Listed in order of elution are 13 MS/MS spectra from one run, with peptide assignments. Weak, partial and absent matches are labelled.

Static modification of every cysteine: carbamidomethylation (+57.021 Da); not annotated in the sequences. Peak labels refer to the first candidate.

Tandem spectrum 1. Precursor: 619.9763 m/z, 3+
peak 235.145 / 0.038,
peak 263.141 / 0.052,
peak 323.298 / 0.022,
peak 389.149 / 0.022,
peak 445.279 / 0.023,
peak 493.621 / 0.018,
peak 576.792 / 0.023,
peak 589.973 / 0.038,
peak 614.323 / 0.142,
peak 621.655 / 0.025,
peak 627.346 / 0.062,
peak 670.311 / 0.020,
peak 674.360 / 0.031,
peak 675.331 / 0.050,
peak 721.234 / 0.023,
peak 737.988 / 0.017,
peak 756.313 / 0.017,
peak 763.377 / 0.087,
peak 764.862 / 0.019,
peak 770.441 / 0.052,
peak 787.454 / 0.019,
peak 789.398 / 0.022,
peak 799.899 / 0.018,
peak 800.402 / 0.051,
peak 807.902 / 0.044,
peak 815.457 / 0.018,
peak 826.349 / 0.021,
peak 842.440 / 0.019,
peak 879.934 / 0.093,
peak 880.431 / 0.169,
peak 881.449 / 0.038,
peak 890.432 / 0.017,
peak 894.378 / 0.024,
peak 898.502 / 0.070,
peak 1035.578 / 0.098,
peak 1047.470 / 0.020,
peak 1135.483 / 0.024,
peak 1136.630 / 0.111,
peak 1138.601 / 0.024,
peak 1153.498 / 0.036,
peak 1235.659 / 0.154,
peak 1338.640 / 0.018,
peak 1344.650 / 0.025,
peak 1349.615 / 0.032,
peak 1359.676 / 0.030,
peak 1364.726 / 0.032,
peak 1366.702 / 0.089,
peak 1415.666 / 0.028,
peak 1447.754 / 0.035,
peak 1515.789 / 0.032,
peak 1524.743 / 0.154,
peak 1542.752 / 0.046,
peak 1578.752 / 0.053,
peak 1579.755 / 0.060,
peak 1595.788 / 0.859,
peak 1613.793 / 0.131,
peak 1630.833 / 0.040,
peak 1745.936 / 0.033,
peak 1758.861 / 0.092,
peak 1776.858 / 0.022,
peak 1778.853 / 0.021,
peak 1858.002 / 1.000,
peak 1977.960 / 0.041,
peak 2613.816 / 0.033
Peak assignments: nothing assigned
What it could be: no confident match
Measured neutral mass: 1856.907 Da

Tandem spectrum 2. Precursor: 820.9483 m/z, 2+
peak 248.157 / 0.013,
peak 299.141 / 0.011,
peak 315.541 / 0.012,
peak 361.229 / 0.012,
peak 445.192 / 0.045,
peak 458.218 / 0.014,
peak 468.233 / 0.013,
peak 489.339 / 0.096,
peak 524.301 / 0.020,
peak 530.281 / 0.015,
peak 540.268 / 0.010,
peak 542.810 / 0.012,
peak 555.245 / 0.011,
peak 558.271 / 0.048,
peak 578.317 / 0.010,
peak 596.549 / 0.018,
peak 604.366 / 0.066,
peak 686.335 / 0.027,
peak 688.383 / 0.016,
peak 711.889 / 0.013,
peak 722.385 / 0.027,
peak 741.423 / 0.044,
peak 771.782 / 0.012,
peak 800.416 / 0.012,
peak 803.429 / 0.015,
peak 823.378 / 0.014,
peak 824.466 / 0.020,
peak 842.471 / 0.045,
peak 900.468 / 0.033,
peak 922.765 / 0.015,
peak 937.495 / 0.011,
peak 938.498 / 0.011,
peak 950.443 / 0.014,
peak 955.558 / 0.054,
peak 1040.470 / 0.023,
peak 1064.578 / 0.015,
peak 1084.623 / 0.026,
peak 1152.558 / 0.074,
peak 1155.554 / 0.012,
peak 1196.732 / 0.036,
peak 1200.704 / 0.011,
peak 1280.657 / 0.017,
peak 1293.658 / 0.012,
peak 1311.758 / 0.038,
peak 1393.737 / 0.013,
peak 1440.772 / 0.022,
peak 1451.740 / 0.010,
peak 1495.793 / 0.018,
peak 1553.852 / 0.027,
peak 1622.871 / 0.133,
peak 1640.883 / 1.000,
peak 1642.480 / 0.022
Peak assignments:
- 248.157: y2 +TK
- 489.339: y4 +KI
- 604.366: y5 +N[Deamidated]
- 741.423: y6 +H
- 842.471: y7 +T
- 955.558: y8 +L
- 1440.772: y12
- 1553.852: y13 +L
- 445.192: b4
- 558.271: b5 +L
- 686.335: b6 +Q
- 900.468: b8 +LT
- 1152.558: b10 +HN[Deamidated]
- 1280.657: b11 +K
- 1393.737: b12 +I
- 824.466: y7-H2O
- 711.889: y12-H2O^2
- 540.268: b5-H2O
- 530.281: a5
- 1640.883: prec
What it could be:
  SLEDLQLTHN[Deamidated]KITK | 99%
Share of listed intensity explained: 73% | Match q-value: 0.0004 | Measured neutral mass: 1639.882 Da | Residues the ladder does not order: E3-D4, T13-K14

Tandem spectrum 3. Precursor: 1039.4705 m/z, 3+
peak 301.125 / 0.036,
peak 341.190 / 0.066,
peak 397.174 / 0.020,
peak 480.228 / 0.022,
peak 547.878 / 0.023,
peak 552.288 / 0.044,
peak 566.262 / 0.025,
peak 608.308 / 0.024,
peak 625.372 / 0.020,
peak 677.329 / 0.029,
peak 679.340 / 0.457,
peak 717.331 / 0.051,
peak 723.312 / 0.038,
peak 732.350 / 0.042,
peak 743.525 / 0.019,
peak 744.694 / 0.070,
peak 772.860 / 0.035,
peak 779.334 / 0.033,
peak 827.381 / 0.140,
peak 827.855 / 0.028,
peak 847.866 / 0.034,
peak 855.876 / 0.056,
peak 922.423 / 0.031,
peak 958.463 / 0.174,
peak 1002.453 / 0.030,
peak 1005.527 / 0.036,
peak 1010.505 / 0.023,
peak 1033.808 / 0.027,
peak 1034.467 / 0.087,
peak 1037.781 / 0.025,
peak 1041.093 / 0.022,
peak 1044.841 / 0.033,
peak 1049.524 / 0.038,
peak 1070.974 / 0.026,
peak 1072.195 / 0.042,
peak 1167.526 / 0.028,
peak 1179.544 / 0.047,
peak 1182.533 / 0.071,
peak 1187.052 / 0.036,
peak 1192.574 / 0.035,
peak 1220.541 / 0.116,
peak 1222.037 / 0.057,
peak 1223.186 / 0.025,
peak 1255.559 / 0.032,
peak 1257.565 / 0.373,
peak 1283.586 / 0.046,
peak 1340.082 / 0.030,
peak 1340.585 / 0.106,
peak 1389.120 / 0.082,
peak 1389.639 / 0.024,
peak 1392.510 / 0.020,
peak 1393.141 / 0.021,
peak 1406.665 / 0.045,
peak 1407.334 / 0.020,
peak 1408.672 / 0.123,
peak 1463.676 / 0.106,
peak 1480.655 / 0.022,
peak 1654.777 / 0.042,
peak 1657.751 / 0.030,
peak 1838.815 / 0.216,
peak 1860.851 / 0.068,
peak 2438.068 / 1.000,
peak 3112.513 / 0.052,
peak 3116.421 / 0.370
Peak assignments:
- 717.331: y7
- 1257.565: y13
- 855.876: y18^2
- 1838.815: y19 +Q
- 2438.068: y25
- 1283.586: y27^2 +GA
- 1340.082: y28^2 +P[Oxidation]
- 608.308: b7
- 679.340: b8 +A
- 1406.665: b15
- 1463.676: b16 +G
- 827.381: y9-H2O
- 1389.639: b15-NH3
- 1033.808: prec-NH3^3
- 3116.421: prec
- 397.174: int PP[Oxidation]GE
What it could be:
  GLP[Oxidation]GPP[Oxidation]GAP[Oxidation]GPQGFQGPP[Oxidation]GEP[Oxidation]GEP[Oxidation]GASGPM[Oxidation]GPR | 35%
Measured neutral mass: 3115.390 Da

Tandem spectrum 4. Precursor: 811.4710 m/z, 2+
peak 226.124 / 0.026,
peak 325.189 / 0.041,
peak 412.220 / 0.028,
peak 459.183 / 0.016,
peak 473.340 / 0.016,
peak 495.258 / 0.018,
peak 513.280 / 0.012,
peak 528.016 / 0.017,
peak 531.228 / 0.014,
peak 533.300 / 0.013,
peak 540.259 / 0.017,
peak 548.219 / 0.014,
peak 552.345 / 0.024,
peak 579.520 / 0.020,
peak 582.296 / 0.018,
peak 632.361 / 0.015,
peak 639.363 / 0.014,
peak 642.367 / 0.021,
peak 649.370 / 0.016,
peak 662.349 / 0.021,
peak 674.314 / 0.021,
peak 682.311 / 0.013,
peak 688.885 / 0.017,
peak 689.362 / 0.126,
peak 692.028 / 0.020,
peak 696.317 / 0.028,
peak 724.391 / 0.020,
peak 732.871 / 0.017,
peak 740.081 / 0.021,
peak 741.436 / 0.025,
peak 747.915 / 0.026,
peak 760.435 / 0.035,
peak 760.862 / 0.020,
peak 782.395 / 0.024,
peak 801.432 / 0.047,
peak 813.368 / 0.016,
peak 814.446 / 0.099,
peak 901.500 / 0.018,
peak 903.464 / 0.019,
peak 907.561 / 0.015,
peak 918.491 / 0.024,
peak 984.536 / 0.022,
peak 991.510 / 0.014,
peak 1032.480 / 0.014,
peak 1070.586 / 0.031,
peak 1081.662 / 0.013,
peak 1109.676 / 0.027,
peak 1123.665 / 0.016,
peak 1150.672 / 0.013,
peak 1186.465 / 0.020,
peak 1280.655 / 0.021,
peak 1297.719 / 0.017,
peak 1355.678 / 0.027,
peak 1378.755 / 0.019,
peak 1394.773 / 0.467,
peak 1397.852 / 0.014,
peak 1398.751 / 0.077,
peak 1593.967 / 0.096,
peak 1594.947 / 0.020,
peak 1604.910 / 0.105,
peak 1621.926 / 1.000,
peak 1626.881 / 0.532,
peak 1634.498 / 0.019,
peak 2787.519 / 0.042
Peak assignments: nothing assigned
What it could be: unknown
Measured neutral mass: 1620.927 Da

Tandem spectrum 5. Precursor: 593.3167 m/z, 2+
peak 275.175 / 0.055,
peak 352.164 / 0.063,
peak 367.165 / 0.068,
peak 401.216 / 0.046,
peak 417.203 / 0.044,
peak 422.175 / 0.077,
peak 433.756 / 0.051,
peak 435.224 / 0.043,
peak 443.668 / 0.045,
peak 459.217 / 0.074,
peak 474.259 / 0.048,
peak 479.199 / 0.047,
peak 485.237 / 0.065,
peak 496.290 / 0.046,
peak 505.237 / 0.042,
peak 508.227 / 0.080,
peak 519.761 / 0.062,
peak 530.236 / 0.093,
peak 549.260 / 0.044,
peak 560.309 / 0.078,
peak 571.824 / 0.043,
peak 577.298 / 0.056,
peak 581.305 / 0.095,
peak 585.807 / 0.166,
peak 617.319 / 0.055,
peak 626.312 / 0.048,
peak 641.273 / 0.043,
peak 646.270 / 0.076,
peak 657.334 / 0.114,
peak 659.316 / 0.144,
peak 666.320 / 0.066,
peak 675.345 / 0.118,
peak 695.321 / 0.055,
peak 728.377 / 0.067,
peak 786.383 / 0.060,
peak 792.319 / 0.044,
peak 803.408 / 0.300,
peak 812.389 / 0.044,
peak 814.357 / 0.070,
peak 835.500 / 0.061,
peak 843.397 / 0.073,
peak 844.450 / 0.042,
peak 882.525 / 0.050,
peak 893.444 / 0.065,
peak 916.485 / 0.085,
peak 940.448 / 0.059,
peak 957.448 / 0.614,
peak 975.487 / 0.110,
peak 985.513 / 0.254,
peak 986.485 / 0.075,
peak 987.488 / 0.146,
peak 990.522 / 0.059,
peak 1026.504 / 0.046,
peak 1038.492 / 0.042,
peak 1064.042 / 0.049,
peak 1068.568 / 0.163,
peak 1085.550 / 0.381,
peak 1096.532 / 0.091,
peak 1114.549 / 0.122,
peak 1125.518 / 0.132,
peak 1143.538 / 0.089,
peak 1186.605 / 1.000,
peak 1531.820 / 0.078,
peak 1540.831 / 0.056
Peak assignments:
- 275.175: y2 +QK
- 560.309: y4 +WV
- 675.345: y5 +D
- 803.408: y6 +Q
- 916.485: y7 +I
- 985.513: y8 +S[Dehydrated]
- 626.312: b6
- 812.389: b7 +W
- 657.334: y5-H2O
- 786.383: y6-NH3
- 1068.568: y9-H2O
- 893.444: b8-H2O
What it could be:
  VTS[Dehydrated]IQDWVQK | 80%
  VT[Dehydrated]SIQDWVQK | 10%
The doubt is over which residue is modified.
Measured neutral mass: 1184.619 Da

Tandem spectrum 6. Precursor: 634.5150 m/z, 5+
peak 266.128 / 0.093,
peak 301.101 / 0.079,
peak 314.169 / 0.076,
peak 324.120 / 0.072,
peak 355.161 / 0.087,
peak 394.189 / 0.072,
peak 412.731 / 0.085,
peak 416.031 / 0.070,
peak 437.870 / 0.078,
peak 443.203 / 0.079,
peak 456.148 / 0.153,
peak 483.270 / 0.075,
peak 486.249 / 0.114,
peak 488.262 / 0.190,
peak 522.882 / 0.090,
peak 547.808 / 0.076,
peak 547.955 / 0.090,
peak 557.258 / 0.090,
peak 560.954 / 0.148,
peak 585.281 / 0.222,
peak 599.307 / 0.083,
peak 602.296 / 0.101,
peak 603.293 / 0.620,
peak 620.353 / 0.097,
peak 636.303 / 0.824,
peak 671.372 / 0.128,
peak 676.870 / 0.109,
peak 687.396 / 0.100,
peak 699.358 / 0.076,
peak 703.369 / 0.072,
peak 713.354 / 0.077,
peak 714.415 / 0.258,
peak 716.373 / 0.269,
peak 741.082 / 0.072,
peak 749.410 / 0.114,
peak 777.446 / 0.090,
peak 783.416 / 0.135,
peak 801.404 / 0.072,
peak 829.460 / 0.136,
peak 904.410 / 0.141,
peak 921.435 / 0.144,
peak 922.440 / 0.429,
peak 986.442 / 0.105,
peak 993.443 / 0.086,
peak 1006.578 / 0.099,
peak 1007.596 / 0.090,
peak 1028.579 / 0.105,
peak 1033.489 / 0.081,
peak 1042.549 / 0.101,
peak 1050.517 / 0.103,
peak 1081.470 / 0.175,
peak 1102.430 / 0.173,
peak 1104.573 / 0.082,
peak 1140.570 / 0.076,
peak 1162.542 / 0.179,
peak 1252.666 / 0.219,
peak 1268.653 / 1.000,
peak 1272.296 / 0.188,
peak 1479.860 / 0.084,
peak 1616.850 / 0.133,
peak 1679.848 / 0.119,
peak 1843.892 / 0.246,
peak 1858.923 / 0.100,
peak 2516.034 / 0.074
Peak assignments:
- 488.262: y4
- 602.296: y5 +N
- 1081.470: y19^2
- 921.435: y24^3
- 1007.596: b9
- 547.808: b10^2 +S
- 783.416: b14^2
- 1033.489: b18^2
- 585.281: y5-NH3
- 713.354: y13-H2O^2
- 1162.542: b21-NH3^2
What it could be:
  GHVLFRPTVSQQQSCPT[Dehydrated]CSTSLLNGHFK | 30%
Measured neutral mass: 3167.539 Da

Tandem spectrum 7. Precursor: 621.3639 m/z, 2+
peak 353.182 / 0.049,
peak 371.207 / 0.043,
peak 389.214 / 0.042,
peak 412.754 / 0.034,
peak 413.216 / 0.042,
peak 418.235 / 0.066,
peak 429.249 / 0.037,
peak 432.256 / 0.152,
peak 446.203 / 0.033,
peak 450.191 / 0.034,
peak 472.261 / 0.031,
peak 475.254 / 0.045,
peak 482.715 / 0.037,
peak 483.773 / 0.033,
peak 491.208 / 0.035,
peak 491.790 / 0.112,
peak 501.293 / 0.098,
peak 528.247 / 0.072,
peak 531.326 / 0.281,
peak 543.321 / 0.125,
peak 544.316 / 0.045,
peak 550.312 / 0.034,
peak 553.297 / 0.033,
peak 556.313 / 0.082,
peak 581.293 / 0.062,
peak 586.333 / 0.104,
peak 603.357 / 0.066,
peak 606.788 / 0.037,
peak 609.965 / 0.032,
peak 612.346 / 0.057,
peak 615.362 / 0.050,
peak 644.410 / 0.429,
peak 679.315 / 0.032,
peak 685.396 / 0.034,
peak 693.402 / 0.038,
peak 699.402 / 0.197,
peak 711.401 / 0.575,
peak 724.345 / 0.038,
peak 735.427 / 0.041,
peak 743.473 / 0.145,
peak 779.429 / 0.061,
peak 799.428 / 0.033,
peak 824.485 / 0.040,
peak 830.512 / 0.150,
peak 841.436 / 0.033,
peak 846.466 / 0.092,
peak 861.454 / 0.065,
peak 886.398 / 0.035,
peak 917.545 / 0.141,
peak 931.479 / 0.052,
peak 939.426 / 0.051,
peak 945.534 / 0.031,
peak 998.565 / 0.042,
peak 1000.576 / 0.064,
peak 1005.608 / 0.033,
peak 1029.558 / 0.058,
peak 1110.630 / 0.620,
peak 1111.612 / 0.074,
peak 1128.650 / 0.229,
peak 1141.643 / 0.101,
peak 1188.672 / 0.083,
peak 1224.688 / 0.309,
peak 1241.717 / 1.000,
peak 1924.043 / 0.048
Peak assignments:
- 432.256: y4
- 531.326: y5 +V
- 644.410: y6 +L
- 743.473: y7 +V
- 830.512: y8 +S
- 917.545: y9 +S
- 1000.576: y10 +T[Dehydrated]
- 1128.650: y11 +Q
- 711.401: b7
- 491.790: y10-H2O^2
- 1110.630: y11-H2O
- 1111.612: y11-NH3
- 556.313: y11-NH3^2
- 581.293: b6-NH3
- 693.402: b7-H2O
- 1241.717: prec
What it could be:
  LQT[Dehydrated]SSVLVSGLR | 90%
Share of listed intensity explained: 59% | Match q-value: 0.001 | Measured neutral mass: 1240.713 Da | Residues the ladder does not order: S9-R12

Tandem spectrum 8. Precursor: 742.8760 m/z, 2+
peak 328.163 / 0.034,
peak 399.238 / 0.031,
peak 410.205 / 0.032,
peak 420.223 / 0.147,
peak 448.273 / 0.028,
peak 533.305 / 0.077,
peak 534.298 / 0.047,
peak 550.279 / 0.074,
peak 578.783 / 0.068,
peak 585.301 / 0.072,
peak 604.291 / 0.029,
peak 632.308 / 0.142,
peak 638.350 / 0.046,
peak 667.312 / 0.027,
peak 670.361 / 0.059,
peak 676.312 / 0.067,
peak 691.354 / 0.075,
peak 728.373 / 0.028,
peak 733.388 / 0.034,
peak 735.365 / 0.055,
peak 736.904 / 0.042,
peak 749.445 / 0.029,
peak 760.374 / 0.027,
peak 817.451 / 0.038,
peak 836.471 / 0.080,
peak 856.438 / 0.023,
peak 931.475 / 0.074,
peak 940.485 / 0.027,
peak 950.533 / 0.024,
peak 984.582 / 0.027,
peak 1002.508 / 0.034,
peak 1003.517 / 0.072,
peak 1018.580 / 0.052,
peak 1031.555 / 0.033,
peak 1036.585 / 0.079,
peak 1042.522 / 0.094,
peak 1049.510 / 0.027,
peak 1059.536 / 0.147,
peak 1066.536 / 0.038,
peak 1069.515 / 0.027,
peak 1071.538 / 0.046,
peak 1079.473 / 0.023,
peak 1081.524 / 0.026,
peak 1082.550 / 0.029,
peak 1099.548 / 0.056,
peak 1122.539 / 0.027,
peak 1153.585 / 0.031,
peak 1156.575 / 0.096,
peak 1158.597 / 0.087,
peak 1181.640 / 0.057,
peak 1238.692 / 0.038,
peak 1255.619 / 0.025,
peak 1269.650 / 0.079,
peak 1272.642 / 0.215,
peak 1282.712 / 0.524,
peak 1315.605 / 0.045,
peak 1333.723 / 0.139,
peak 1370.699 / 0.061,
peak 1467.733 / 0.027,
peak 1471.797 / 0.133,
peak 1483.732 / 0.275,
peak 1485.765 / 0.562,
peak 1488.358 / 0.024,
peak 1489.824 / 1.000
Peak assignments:
- 448.273: y4
- 749.445: y7 +STL
- 836.471: y8 +S
- 1036.585: y10 +SL
- 1282.712: y12 +T[Dehydrated]Y
- 1018.580: y10-H2O
- 1181.640: y11-H2O
What it could be:
  DST[Dehydrated]YSLSSTLTLSK | 15%
  D[Dehydrated]STYSLSSTLTLSK | 10%
  DS[Dehydrated]TYSLSSTLTLSK | 10%
  DSTYS[Dehydrated]LSSTLTLSK | 5%
The doubt is over which residue is modified.
Measured neutral mass: 1483.737 Da

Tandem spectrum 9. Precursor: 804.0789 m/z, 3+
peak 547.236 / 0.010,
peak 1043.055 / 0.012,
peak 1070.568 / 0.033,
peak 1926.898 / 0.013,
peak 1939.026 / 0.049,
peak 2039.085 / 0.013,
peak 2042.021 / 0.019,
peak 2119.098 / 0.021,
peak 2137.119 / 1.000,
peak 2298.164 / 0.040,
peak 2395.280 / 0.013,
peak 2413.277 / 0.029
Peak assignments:
- 1939.026: y16
- 2137.119: y18 +PT
- 2119.098: y18-H2O
What it could be:
  LCPTGCQLQEALLQQERPIR | 60%
Measured neutral mass: 2409.215 Da

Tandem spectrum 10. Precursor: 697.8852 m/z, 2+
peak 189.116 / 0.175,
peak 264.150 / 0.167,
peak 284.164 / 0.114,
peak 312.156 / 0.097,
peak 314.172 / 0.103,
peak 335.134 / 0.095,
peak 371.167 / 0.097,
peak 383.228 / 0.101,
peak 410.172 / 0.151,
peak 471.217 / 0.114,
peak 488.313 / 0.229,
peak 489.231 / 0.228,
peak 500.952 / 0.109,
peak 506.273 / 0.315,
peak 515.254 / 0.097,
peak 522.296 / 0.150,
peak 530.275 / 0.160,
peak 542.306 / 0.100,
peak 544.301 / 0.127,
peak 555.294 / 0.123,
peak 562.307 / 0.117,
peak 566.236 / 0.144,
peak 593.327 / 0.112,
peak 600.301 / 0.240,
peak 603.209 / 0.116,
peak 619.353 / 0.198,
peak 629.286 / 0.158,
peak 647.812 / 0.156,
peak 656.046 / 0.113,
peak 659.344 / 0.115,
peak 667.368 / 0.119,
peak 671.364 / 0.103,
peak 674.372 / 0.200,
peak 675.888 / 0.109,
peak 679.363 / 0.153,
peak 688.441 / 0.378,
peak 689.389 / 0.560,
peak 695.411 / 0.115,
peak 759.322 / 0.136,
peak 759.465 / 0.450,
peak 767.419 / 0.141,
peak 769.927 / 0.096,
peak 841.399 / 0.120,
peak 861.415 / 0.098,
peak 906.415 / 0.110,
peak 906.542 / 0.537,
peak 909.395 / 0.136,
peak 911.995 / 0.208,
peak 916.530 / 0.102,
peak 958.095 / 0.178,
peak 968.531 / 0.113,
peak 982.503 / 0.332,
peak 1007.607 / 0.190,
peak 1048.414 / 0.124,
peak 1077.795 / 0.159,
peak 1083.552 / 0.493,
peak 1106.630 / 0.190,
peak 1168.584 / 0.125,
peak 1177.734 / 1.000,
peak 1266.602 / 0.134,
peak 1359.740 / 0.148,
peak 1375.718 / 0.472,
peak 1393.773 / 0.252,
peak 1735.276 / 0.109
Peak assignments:
- 488.313: y4
- 688.441: y6 +VT
- 759.465: y7 +A
- 906.542: y8 +F
- 1007.607: y9 +T
- 489.231: b5
- 471.217: b5-H2O
What it could be:
  QGTTTFAVTSILR | 85%
Share of listed intensity explained: 17% | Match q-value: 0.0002 | Measured neutral mass: 1393.756 Da | Specificity: one end was not made by the enzyme | Residues the ladder does not order: Q1-T4, V8-T9, S10-R13

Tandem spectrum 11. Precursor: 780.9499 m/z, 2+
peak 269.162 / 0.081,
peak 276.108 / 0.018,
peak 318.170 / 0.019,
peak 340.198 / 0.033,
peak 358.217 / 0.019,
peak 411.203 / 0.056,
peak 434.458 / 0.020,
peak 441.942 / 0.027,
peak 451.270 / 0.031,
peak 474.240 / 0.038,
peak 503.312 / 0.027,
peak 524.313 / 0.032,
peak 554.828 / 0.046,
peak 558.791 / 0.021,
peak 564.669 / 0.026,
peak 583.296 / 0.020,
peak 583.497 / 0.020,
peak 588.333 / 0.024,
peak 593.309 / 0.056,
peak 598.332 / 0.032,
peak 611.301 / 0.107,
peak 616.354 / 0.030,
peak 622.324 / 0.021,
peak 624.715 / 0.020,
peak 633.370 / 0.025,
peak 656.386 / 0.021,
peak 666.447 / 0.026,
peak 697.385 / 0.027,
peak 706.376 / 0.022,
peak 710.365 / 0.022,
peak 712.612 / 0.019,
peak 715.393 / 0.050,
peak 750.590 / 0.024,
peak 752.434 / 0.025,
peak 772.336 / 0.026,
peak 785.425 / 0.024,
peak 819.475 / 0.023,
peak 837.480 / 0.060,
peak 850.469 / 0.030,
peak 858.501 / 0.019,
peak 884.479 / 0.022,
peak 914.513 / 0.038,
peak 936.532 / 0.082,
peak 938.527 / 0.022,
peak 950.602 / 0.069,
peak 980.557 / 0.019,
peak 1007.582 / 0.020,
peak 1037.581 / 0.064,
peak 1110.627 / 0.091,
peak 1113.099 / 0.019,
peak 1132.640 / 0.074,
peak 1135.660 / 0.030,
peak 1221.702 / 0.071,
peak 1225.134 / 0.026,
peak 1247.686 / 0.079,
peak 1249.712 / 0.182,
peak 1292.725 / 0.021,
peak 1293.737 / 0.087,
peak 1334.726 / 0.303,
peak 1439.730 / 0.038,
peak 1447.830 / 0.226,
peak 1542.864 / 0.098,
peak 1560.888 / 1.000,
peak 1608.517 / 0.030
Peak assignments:
- 269.162: y2 +HL
- 340.198: y3 +A
- 524.313: y5 +LA
- 950.602: y9
- 1110.627: y10 +C
- 1247.686: y11 +H
- 1334.726: y12 +S
- 1447.830: y13 +L
- 451.270: b4
- 611.301: b5 +C
- 837.480: b7 +LL
- 936.532: b8 +V
- 1037.581: b9 +T
- 1221.702: b11 +LA
- 1292.725: b12 +A
- 715.393: b13^2 +H
- 706.376: b6-H2O
- 1132.640: b10-H2O
- 1560.888: prec
What it could be:
  LLSHCLLVTLAAHL | 99%
Share of listed intensity explained: 63% | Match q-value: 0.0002 | Measured neutral mass: 1559.885 Da | Specificity: one end was not made by the enzyme | Residues the ladder does not order: L10-A11

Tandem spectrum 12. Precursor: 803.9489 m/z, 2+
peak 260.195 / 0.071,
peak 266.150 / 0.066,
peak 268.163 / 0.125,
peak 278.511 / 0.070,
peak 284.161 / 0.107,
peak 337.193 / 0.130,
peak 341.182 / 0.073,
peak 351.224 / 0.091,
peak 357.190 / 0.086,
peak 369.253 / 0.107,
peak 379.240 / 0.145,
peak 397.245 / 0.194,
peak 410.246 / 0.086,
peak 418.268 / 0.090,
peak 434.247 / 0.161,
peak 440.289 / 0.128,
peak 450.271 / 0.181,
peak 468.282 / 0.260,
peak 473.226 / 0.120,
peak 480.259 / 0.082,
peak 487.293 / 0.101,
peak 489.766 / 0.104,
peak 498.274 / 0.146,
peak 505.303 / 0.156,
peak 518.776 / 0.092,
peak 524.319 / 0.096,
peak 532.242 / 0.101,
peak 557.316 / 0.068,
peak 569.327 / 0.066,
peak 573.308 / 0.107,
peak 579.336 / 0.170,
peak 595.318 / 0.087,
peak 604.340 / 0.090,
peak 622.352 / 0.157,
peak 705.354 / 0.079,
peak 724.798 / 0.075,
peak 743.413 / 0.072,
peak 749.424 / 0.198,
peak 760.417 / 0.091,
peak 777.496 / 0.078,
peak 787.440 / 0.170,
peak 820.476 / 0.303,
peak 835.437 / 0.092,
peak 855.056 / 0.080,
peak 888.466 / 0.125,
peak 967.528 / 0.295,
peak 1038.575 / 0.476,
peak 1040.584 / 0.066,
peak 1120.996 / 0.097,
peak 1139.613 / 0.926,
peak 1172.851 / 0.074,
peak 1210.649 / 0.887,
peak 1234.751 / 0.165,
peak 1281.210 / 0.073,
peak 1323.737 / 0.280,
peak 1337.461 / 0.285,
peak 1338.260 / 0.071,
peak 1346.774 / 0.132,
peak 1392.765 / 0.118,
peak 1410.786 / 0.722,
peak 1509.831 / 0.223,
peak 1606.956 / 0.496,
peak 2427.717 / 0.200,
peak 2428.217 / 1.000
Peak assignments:
- 418.268: y4
- 505.303: y5 +S
- 749.424: y7 +ML
- 820.476: y8 +A
- 967.528: y9 +F
- 1038.575: y10 +A
- 1139.613: y11 +T
- 1210.649: y12 +A
- 1323.737: y13 +I
- 1410.786: y14 +S
- 1509.831: y15 +V
- 284.161: b3 +PVS
- 397.245: b4 +I
- 468.282: b5 +A
- 569.327: b6 +T
- 787.440: b8 +AF
- 487.293: y5-H2O
- 1392.765: y14-H2O
- 266.150: b3-H2O
- 379.240: b4-H2O
- 450.271: b5-H2O
- 622.352: b7-H2O
- 369.253: a4
- 440.289: a5
What it could be:
  PVSIATAFAMLSLGTK | 99%
Share of listed intensity explained: 54% | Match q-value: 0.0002 | Measured neutral mass: 1605.883 Da | Specificity: one end was not made by the enzyme | Residues the ladder does not order: M10-L11, L13-K16

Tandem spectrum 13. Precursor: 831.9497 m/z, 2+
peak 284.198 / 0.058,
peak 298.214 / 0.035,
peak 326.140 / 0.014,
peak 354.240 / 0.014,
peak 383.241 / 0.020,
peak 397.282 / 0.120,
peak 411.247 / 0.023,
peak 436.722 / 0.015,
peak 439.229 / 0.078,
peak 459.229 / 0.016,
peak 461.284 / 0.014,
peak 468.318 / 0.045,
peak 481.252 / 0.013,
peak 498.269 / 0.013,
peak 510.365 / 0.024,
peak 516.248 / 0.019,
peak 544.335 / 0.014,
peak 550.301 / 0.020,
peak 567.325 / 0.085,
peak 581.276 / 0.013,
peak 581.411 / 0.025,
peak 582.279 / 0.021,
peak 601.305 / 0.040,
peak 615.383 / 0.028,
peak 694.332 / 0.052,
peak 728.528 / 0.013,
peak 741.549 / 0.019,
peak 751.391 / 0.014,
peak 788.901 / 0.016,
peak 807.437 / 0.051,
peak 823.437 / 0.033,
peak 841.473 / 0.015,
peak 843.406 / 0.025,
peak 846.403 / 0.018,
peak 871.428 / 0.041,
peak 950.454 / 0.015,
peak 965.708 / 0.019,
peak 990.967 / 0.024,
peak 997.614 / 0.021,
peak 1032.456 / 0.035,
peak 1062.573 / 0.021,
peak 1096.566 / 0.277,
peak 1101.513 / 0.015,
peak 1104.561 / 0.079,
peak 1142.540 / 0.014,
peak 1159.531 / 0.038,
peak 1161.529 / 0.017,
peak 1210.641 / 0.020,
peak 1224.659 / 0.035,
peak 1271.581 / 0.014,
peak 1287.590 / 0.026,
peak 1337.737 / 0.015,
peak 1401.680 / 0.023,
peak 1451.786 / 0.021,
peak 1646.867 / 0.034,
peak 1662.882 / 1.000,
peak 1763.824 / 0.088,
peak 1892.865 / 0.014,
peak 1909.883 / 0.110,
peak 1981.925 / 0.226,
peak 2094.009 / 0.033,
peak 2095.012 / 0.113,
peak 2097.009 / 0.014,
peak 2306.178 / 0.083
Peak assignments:
- 601.305: y5
- 1096.566: y10
- 1224.659: y11 +K
- 1337.737: y12 +L
- 1451.786: y13 +N
- 326.140: b3 +PNN
- 439.229: b4 +L
- 567.325: b5 +K
- 550.301: b5-NH3
- 823.437: prec-NH3^2
- 1662.882: prec
What it could be:
  PNNLKPVVAEFYGSK | 75%
Measured neutral mass: 1661.885 Da

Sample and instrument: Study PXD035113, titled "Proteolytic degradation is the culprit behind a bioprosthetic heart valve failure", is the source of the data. Sample organism: Homo sapiens. The study asks which factors drive structural valve deterioration of bioprosthetic heart valves fixed with ethylene glycol diglycidyl ether (EGDE) instead of glutaraldehyde. Proteomes of EGDE-treated bioprosthetic valves explanted because of structural valve deterioration were compared with native aortic valves excised for calcific aortic valve disease. Digestion protease: trypsin. The instrument in this experiment was maXis.